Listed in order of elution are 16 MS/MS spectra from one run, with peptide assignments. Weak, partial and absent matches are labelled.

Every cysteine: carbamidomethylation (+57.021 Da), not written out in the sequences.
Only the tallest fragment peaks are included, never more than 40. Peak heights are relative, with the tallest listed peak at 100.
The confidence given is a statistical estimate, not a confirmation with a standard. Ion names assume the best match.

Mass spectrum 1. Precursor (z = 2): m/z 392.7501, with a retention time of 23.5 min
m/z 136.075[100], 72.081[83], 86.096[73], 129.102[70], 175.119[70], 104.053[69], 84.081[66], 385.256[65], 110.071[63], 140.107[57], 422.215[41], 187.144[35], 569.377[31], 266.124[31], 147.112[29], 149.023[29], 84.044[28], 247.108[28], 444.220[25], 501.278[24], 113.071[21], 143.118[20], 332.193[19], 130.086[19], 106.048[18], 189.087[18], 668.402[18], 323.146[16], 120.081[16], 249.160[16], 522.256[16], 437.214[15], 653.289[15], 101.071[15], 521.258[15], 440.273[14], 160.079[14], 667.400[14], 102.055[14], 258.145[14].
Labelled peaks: no assignments
Best match: no confident match

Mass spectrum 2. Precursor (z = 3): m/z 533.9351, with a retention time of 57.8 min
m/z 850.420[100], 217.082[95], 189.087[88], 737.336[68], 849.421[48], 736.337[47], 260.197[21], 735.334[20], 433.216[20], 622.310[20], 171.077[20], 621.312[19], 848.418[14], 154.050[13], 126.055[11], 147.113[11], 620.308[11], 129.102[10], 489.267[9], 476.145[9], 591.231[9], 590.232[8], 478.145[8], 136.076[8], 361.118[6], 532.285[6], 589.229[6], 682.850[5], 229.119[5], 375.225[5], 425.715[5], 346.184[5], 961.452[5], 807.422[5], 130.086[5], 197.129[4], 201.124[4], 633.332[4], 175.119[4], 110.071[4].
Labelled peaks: 433.216 (y5); 532.285 (y6); 346.184 (y4); 633.332 (y7); 175.119 (y1); 110.071 (immonium H)
Best match: LGK(+56.03)HDVTCTVSGGGR (prob. 25%)

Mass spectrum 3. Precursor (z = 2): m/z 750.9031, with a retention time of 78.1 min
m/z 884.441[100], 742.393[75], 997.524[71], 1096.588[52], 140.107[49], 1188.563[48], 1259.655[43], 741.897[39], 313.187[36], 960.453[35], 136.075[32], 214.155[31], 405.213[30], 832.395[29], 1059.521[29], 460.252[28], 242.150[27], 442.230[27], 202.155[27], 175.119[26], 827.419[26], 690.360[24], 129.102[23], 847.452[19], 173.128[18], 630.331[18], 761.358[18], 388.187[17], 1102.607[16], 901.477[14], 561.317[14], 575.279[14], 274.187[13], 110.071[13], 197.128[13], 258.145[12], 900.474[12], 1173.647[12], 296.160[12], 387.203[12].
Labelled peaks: 884.441 (y7); 742.393 (precursor-NH3++); 997.524 (y8); 1096.588 (y9); 1259.655 (y10); 741.897 (precursor-H2O++); 136.075 (immonium Y); 214.155 (a2); 405.213 (b3); 242.150 (b2); 175.119 (y1); 827.419 (y6); 690.360 (y5); 630.331 (y10++); 388.187 (b3-NH3); 561.317 (y4); 110.071 (immonium H); 387.203 (b3-H2O)
Best match: QLYVLGHEAMK(+56.03)R (prob. 85%)
Molecular formula: C67H109N19O18S
Monoisotopic mass: 1499.7919 Da
Mass error: -0.1 ppm
From protein: Ubiquitin-like modifier-activating enzyme 1 (UBA1, P22314)

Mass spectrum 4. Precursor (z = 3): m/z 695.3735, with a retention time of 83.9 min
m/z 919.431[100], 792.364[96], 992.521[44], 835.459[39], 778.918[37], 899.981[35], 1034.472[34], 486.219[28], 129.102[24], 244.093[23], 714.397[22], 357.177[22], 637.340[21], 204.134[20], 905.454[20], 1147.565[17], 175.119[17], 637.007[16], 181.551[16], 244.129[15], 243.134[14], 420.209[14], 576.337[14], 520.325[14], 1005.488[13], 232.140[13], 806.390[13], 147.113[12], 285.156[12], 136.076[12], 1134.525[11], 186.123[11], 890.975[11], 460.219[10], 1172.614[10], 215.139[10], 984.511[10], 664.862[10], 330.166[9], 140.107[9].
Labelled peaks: 992.521 (y18++); 835.459 (y15++); 778.918 (y14++); 899.981 (y16++); 129.102 (a2); 714.397 (y13++); 204.134 (y2); 905.454 (y8); 420.209 (y4); 806.390 (y7); 147.113 (y1); 285.156 (b3); 186.123 (y2-H2O); 890.975 (y16-H2O++); 1172.614 (y11); 664.862 (y12++)
Best match: VGQEIEVRPGIVSK(+56.03)DSEGK isolated at M+1 (prob. 90%)
Molecular formula: C89H151N25O32
Monoisotopic mass: 2082.0957 Da
From protein: Eukaryotic translation initiation factor 2 subunit 3 (EIF2S3, P41091)

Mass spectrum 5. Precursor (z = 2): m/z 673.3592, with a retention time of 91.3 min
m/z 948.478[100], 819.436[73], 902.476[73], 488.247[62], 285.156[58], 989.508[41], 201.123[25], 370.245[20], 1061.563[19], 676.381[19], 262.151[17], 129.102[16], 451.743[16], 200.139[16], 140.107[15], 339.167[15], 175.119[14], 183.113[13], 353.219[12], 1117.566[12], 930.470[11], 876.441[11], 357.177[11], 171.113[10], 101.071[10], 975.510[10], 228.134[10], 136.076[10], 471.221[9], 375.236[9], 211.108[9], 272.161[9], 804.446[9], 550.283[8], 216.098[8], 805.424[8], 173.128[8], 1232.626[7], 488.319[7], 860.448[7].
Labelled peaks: 948.478 (y7); 819.436 (y6); 488.247 (y4); 285.156 (b3); 1061.563 (y8); 262.151 (y2); 200.139 (NI-CO internal); 339.167 (NIE-H2O internal); 175.119 (y1); 930.470 (y7-H2O); 357.177 (NIE internal); 171.113 (b2); 228.134 (NI internal); 471.221 (y4-NH3); 1232.626 (y10)
Best match: LGNIEFK(+56.03)PESR (prob. 90%)
Molecular formula: C60H96N16O19
Monoisotopic mass: 1344.7038 Da
Mass error: +0.1 ppm
From protein: Unconventional myosin-Ib (MYO1B, O43795)

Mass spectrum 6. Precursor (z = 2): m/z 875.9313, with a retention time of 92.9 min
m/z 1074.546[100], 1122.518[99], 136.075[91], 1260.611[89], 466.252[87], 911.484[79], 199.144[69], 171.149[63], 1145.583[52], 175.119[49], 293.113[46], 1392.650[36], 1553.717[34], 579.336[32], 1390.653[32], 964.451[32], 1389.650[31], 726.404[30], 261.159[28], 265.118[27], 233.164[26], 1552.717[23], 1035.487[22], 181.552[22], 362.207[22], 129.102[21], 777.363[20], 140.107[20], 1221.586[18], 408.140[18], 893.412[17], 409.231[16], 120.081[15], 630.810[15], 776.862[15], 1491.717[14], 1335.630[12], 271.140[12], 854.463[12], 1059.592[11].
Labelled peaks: 1074.546 (y9); 136.075 (immonium Y); 1260.611 (y11); 466.252 (y4); 911.484 (y8); 199.144 (b2); 171.149 (a2); 1145.583 (y10); 175.119 (y1); 293.113 (YE internal); 1553.717 (y13 13C); 579.336 (y5); 1390.653 (y12 13C); 1389.650 (y12); 726.404 (y6); 261.159 (FI internal); 265.118 (YE-CO internal); 233.164 (FI-CO internal); 1552.717 (y13); 362.207 (b3); 777.363 (y13++ 13C); 408.140 (YEN(+0.98) internal); 409.231 (y3); 120.081 (immonium F); 630.810 (y11++); 776.862 (y13++); 854.463 (y7)
Best match: VVYEN(+0.98)AYGQFIGPHR (prob. 99%)
Molecular formula: C81H115N21O23
Monoisotopic mass: 1749.8475 Da
Mass error: +0.3 ppm
From protein: Thioredoxin reductase 1, cytoplasmic (TXNRD1, Q16881)

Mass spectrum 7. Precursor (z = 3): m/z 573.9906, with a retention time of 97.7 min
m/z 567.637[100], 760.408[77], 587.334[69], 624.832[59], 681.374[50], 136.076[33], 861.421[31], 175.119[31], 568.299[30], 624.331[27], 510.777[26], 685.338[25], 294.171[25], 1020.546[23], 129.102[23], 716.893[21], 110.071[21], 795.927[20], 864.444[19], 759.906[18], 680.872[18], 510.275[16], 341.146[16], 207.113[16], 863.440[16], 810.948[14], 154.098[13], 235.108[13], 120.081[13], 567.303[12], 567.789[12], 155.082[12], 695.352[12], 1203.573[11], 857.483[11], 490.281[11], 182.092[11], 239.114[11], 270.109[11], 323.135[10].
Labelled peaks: no assignments
Best match: unidentified

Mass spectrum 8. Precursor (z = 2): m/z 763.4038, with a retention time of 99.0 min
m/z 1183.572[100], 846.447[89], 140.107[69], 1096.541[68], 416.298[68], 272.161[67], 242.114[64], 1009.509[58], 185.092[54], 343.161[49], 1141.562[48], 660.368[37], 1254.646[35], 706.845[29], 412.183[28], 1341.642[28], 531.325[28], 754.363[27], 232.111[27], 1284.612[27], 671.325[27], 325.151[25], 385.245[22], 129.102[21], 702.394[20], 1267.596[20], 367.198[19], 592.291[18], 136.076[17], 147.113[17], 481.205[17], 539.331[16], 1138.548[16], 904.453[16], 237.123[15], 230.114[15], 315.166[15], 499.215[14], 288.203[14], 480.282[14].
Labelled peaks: 272.161 (b2); 1141.562 (y10); 1254.646 (y11); 385.245 (b3); 129.102 (y1-H2O); 367.198 (y3); 136.076 (immonium Y); 147.113 (y1); 480.282 (y4)
Best match: SK(+56.03)LSQNNFALGYK (prob. 40%)

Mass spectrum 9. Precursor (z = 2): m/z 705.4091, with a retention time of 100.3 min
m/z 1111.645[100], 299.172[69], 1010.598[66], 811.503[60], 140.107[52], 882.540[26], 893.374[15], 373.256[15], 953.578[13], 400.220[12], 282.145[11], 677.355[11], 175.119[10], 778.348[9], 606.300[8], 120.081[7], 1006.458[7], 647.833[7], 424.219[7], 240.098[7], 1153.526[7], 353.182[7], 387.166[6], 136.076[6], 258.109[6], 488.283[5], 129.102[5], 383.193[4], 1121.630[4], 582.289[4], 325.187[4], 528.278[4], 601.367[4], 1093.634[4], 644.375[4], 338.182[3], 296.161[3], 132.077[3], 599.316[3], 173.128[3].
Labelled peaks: 1111.645 (y11); 299.172 (b2); 1010.598 (y10); 811.503 (y7); 882.540 (y8); 373.256 (y3); 953.578 (y9); 400.220 (b3); 282.145 (b2-NH3); 175.119 (y1); 488.283 (y4); 383.193 (b3-NH3); 582.289 (b6-NH3); 528.278 (b5); 601.367 (y5); 1093.634 (y11-H2O); 599.316 (b6)
Best match: NK(+56.03)TGAAPIIDVVR (prob. 90%)
Molecular formula: C62H108N18O19
Monoisotopic mass: 1408.8038 Da
Mass error: -0.1 ppm
From protein: Large ribosomal subunit protein uL15 (RPL27A, P46776)

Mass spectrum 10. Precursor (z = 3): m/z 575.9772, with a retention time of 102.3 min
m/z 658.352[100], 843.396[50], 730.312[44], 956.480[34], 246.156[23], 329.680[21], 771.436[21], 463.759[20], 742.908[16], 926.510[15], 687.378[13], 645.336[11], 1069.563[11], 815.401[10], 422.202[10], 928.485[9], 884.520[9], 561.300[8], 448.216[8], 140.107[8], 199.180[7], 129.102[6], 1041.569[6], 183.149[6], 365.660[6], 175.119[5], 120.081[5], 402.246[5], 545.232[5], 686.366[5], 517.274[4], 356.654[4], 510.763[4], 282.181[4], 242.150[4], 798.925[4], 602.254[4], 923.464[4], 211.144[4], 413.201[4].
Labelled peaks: 687.378 (y7); 129.102 (a2); 175.119 (y1); 402.246 (y4); 517.274 (y5)
Best match: VGGSGVNVNAK(+56.03)GLDLGGR (prob. 35%)

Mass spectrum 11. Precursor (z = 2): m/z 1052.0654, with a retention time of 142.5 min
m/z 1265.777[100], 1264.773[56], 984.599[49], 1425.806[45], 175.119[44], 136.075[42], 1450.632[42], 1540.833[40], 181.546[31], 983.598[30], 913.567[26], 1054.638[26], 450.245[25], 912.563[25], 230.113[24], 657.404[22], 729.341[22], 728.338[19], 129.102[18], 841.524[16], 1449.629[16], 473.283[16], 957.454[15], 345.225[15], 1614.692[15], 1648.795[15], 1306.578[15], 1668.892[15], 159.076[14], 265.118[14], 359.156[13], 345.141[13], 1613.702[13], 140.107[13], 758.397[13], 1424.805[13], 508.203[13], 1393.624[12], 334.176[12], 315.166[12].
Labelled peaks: 1265.777 (y12 13C); 1264.773 (y12); 984.599 (y9 13C); 1425.806 (y13 13C); 175.119 (y1); 136.075 (immonium Y); 983.598 (y9); 913.567 (y8 13C); 1054.638 (y10); 912.563 (y8); 657.404 (y6); 841.524 (y7); 473.283 (y4); 345.225 (y3); 345.141 (TQD internal); 1424.805 (y13); 508.203 (YTQD internal); 334.176 (b3)
Best match: AVYTQDCPLAAAK(+56.03)AIQGLR isolated at M+1 (prob. 85%)
Molecular formula: C92H152N26O28S
Monoisotopic mass: 2101.0990 Da
From protein: Alanine--tRNA ligase, cytoplasmic (AARS1, P49588)

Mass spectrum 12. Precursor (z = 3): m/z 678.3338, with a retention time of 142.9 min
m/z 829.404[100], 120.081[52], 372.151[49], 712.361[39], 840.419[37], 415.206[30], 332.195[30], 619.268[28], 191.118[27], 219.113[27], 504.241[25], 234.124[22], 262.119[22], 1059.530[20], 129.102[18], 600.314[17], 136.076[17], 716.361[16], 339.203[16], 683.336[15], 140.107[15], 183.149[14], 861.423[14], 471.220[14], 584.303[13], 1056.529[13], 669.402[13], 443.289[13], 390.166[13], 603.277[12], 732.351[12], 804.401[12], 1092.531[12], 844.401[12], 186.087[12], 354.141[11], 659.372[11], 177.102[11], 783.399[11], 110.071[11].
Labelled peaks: 120.081 (immonium F); 372.151 (y3); 712.361 (y7); 840.419 (y9); 234.124 (a2); 262.119 (b2); 600.314 (b5); 339.203 (GPK(+56.03) internal); 861.423 (b8); 471.220 (y4); 584.303 (y5); 804.401 (b7); 844.401 (b8-NH3); 186.087 (GQ internal); 354.141 (y3-H2O); 783.399 (y8); 110.071 (immonium H)
Best match: NFGPK(+56.03)GFGFGQGAGALVHSE (prob. 85%)
Molecular formula: C93H133N25O27
Monoisotopic mass: 2031.9803 Da
Mass error: -0.3 ppm
From protein: Cysteine and glycine-rich protein 1 (CSRP1, P21291)

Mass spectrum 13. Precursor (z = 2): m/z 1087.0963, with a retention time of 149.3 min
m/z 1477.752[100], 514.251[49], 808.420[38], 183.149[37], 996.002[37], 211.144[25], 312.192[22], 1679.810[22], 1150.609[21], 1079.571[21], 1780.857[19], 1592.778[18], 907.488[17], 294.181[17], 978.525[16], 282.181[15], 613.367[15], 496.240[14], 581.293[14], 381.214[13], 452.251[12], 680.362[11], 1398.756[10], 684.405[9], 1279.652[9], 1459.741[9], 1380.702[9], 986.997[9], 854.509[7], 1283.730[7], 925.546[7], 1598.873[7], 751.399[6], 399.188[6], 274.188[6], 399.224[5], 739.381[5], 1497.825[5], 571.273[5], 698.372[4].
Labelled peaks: 613.367 (y5); 1398.756 (y13); 684.405 (y6); 854.509 (y8); 1283.730 (y12); 925.546 (y9); 1598.873 (y15); 274.188 (y2); 1497.825 (y14)
Best match: VLQSFTVDSSK(+56.03)AGLAPLEVR (prob. 35%)

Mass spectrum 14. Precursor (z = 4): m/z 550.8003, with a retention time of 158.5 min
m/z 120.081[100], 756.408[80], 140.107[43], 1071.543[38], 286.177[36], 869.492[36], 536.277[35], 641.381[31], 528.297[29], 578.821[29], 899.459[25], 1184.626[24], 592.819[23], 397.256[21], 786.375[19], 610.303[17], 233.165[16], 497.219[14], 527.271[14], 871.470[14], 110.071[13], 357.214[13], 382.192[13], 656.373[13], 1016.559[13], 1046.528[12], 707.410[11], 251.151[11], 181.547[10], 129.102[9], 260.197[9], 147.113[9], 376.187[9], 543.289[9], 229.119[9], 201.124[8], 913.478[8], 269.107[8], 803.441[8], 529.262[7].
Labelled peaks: 120.081 (immonium F); 756.408 (y6); 1071.543 (b10); 286.177 (b2); 869.492 (y7); 536.277 (b10++); 641.381 (y5); 528.297 (y4); 1184.626 (b11); 592.819 (b11++); 397.256 (y3); 497.219 (DLMH internal); 527.271 (b10-H2O++); 110.071 (immonium H); 357.214 (b3); 382.192 (LMH internal); 1016.559 (y8); 251.151 (HL internal); 129.102 (y1-H2O); 260.197 (y2); 147.113 (y1); 376.187 (FLD internal); 229.119 (DL internal); 201.124 (DL-CO internal); 913.478 (b8); 269.107 (MH internal); 529.262 (b5)
Best match: TK(+56.03)AGDLRDTGIFLDLMHLK (prob. 90%)
Molecular formula: C98H162N26O29S
Monoisotopic mass: 2199.1722 Da
Mass error: -0.0 ppm
From protein: X-ray repair cross-complementing protein 6 (XRCC6, P12956)

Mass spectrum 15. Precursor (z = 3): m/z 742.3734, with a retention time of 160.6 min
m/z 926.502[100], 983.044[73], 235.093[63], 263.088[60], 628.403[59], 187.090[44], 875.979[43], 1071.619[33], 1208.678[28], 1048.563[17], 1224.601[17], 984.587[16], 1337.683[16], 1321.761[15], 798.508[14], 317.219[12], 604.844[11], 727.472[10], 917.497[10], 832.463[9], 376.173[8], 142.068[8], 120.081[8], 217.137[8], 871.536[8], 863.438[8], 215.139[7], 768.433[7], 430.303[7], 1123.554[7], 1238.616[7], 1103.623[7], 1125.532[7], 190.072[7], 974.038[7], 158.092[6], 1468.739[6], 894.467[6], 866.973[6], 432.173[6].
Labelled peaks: 120.081 (immonium F); 871.536 (y7); 863.438 (y14++); 1103.623 (y9); 158.092 (a2); 1468.739 (y12)
Best match: NATNVEQSFMTMAAEIK(+56.03)KR (prob. 20%); or NATNVEQSFMTMAAEIKK(+56.03)R (prob. 15%)
These differ only in where the modification sits.

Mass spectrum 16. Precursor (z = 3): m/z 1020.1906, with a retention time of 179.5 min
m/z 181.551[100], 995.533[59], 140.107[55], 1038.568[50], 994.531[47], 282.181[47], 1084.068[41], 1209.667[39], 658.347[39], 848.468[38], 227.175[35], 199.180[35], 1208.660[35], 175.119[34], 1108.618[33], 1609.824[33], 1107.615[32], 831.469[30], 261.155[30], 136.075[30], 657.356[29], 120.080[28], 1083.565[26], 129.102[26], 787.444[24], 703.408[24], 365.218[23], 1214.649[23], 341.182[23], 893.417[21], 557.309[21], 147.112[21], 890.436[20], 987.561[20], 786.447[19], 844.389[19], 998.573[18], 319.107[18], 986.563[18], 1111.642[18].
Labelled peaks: 995.533 (y8 13C); 994.531 (y8); 1209.667 (y10 13C); 1208.660 (y10); 175.119 (y1); 1108.618 (y9 13C); 1107.615 (y9); 831.469 (y7); 136.075 (immonium Y); 120.080 (immonium F); 703.408 (y6); 893.417 (b8); 557.309 (PK(+56.03)FQ internal); 319.107 (b3)
Best match: ASCLYGQLPK(+56.03)FQDGDLTLYQSNTILR isolated at M+1 (prob. 35%)

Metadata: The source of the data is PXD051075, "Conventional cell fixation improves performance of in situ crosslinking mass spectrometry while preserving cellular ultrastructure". Species listed for the study: Escherichia coli and Homo sapiens. The digestion used trypsin. Fragmentation by HCD; spectra measured on Orbitrap Eclipse.